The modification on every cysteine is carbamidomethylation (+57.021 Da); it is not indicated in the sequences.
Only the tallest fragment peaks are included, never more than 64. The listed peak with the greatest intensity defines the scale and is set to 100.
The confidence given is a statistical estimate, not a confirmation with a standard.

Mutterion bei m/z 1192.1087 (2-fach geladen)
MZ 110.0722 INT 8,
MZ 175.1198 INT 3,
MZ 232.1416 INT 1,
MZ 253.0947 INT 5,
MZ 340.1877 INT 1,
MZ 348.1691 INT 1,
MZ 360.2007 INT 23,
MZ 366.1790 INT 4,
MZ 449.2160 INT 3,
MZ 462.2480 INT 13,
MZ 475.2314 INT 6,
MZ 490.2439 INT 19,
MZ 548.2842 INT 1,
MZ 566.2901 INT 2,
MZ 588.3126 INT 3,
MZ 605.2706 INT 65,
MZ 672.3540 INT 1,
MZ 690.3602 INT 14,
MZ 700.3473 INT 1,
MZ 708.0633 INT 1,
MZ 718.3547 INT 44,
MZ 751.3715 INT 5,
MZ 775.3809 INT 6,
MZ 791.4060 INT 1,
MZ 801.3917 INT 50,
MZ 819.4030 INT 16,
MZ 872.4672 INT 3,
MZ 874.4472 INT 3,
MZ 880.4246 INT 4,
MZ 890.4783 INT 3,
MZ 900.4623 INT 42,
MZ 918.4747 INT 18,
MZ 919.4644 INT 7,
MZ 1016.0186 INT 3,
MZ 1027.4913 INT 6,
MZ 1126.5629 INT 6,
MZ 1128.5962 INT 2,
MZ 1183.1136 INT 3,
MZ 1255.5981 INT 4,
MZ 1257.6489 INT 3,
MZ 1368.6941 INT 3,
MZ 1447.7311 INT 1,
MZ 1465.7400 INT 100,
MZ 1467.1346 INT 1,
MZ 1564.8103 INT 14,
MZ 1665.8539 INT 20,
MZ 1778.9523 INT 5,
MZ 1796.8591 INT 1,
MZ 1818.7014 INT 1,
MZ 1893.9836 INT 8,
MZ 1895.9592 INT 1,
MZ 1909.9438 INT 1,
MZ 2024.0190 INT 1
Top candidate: (pyro)-QQLHDITVPLEVFEYIDQGR (very high)
Elemental formula: C108H163N27O34 | Calculated monoisotopic mass: 2382.1856 Da | Intensity explained: 94% | Protein match: Mediator of RNA polymerase II transcription subunit 10 (MED10, Q9BTT4) | Protein positions: 56-75 | Species: Homo sapiens | Observed mass: 2382.203 Da | Order taken from the database: Q1-L3
Marked peaks:
MZ 110.0722 INT 8 "immonium H",
MZ 175.1198 INT 3 "y1",
MZ 232.1416 INT 1 "y2",
MZ 253.0947 INT 5 "internal HD",
MZ 340.1877 INT 1 "internal PLE",
MZ 348.1691 INT 1 "?",
MZ 360.2007 INT 23 "y3",
MZ 366.1790 INT 4 "internal LHD",
MZ 449.2160 INT 3 "?",
MZ 462.2480 INT 13 "a4",
MZ 475.2314 INT 6 "y4",
MZ 490.2439 INT 19 "b4",
MZ 548.2842 INT 1 "?",
MZ 566.2901 INT 2 "?",
MZ 588.3126 INT 3 "y5",
MZ 605.2706 INT 65 "b5",
MZ 672.3540 INT 1 "?",
MZ 690.3602 INT 14 "a6",
MZ 700.3473 INT 1 "b6-H2O",
MZ 708.0633 INT 1 "?",
MZ 718.3547 INT 44 "b6",
MZ 751.3715 INT 5 "y6",
MZ 775.3809 INT 6 "?",
MZ 791.4060 INT 1 "a7",
MZ 801.3917 INT 50 "b7-H2O",
MZ 819.4030 INT 16 "b7",
MZ 872.4672 INT 3 "?",
MZ 874.4472 INT 3 "?",
MZ 880.4246 INT 4 "y7",
MZ 890.4783 INT 3 "a8",
MZ 900.4623 INT 42 "b8-H2O",
MZ 918.4747 INT 18 "b8",
MZ 919.4644 INT 7 "?",
MZ 1016.0186 INT 3 "y17++",
MZ 1027.4913 INT 6 "y8",
MZ 1126.5629 INT 6 "y9",
MZ 1128.5962 INT 2 "b10",
MZ 1183.1136 INT 3 "precursor-H2O++",
MZ 1255.5981 INT 4 "y10",
MZ 1257.6489 INT 3 "b11",
MZ 1368.6941 INT 3 "y11",
MZ 1447.7311 INT 1 "y12-H2O",
MZ 1465.7400 INT 100 "y12",
MZ 1467.1346 INT 1 "?",
MZ 1564.8103 INT 14 "y13",
MZ 1665.8539 INT 20 "y14",
MZ 1778.9523 INT 5 "y15",
MZ 1796.8591 INT 1 "?",
MZ 1818.7014 INT 1 "?",
MZ 1893.9836 INT 8 "y16",
MZ 1895.9592 INT 1 "?",
MZ 1909.9438 INT 1 "?",
MZ 2024.0190 INT 1 "b17"

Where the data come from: The sample is from Homo sapiens. Digestion: trypsin. These are HCD spectra.